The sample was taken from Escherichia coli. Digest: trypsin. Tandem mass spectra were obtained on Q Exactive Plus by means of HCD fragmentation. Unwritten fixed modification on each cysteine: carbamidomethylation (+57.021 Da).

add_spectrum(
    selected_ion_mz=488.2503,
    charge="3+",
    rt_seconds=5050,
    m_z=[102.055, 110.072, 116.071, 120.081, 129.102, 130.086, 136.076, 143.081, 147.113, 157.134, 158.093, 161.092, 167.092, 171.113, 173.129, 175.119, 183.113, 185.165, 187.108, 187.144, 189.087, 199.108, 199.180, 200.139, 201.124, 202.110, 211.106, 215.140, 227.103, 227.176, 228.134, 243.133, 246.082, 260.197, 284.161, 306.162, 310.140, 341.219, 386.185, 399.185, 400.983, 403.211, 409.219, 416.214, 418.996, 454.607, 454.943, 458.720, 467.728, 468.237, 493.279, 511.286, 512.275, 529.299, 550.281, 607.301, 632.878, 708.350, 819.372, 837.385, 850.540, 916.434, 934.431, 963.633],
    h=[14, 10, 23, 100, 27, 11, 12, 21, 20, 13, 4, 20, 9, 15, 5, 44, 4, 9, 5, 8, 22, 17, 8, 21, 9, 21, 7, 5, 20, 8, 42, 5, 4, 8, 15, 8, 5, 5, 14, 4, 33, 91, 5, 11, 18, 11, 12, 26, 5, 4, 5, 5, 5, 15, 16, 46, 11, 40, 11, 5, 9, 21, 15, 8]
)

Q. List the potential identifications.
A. STLNLPETGFPMR, confident, 99%

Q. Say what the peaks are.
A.
* 102.06 = immonium E
* 120.08 = immonium F
* 158.09 = y1-NH3
* 161.09 = a2
* 175.12 = y1
* 187.14 = TL-CO internal
* 189.09 = b2
* 199.11 = PE-CO internal
* 200.14 = LN-CO internal
* 202.11 = y3²⁺
* 215.14 = TL internal
* 227.10 = PE internal
* 228.13 = LN internal
* 284.16 = b3-H2O
* 306.16 = y2
* 341.22 = LNL internal
* 386.19 = y3-NH3
* 399.19 = b4-NH3
* 403.21 = y3
* 416.21 = b4
* 458.72 = y8-H2O²⁺
* 467.73 = y8²⁺
* 511.29 = b5-H2O
* 512.28 = b5-NH3
* 529.30 = b5
* 550.28 = y4
* 607.30 = y5
* 708.35 = y6
* 837.39 = y7
* 916.43 = y8-H2O